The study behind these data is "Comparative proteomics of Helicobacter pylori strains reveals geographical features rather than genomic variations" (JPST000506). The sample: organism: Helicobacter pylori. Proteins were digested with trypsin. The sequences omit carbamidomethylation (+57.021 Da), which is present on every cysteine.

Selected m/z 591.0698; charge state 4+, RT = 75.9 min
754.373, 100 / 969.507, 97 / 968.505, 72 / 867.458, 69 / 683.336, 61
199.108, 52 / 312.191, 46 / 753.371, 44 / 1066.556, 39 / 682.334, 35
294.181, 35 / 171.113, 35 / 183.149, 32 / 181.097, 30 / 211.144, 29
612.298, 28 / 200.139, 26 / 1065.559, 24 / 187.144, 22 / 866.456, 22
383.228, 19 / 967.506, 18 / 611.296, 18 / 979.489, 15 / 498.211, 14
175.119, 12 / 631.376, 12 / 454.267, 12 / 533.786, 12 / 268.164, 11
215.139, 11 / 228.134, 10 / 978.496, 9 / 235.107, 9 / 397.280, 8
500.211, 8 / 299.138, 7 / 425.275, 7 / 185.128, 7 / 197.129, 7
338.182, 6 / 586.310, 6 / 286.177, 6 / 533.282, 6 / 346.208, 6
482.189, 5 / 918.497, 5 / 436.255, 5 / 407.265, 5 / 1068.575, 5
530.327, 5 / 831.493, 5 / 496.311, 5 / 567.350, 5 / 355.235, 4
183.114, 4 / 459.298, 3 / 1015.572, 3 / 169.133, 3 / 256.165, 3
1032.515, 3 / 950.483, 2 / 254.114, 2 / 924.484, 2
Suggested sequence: NITQPHNLNLNSPSSLTALAQK
Est. probability: 0.90
Competing matches: none close
Precursor mass error: +2.2 ppm
Bonds covered: 9 of 21
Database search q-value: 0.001
Protein match: HopQ (hopQ, Q3KRX0)
Order not shown by the fragments: N1-I2, T3-L8, L10-S12, P13-S14, S15-L16, A20-K22
Fragment assignments: 200.14 a2, 631.38 y6, 228.13 b2, 346.21 y3, 918.50 b8, 530.33 y5, 831.49 y8, 459.30 y4, 1015.57 y10, 1032.52 b9